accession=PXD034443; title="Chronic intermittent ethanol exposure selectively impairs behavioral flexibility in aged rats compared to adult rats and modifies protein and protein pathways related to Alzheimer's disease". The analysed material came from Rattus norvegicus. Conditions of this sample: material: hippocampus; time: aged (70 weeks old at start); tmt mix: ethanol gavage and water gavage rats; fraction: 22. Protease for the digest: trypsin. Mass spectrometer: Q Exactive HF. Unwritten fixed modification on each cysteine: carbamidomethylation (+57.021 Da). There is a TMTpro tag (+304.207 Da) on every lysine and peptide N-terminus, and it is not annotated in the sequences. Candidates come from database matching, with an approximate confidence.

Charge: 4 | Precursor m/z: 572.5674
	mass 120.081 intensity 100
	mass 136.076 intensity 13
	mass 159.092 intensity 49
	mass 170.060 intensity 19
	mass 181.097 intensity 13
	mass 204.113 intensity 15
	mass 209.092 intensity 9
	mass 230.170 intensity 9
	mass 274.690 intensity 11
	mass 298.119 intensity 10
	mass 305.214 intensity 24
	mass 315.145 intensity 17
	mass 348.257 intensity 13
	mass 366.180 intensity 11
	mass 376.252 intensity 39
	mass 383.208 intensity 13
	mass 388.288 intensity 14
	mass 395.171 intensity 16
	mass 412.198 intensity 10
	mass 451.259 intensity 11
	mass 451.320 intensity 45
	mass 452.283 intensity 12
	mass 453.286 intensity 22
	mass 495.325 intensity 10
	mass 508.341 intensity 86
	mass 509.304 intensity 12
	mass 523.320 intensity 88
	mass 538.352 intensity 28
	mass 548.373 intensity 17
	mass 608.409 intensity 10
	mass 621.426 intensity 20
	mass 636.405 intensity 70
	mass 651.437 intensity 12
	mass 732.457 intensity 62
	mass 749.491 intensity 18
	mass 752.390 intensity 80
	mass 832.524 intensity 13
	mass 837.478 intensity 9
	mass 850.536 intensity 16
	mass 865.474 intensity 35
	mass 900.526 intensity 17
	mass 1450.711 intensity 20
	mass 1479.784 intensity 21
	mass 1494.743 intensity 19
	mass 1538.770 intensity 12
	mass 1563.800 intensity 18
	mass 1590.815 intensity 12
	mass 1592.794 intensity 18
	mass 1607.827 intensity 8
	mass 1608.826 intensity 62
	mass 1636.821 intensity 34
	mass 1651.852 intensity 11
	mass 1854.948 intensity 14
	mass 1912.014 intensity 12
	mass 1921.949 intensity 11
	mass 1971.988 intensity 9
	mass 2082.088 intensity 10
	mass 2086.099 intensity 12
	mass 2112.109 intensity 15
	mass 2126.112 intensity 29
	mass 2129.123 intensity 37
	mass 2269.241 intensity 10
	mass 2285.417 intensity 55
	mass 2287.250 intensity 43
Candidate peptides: {"AFIITINSFGTELSK with a calcium ion in place of two protons (+37.947 Da); the site is not settled": "90%"}
Protein's organism: Rattus norvegicus | Precursor neutral mass: 2286.240 Da
Interpreted peaks: 120.081 is Imm-F; 305.214 is tag ion; 348.257 is a1; 376.252 is b1; 451.320 is y1; 495.325 is a2; 523.320 is b2; 538.352 is y2; 608.409 is a3; 636.405 is b3; 651.437 is y3; 749.491 is b4; 832.524 is b5-H2O; 850.536 is b5; 1538.770 is y11; 1608.826 is a12; 1636.821 is b12; 1651.852 is y12; 1912.014 is y14; 2287.250 is precursor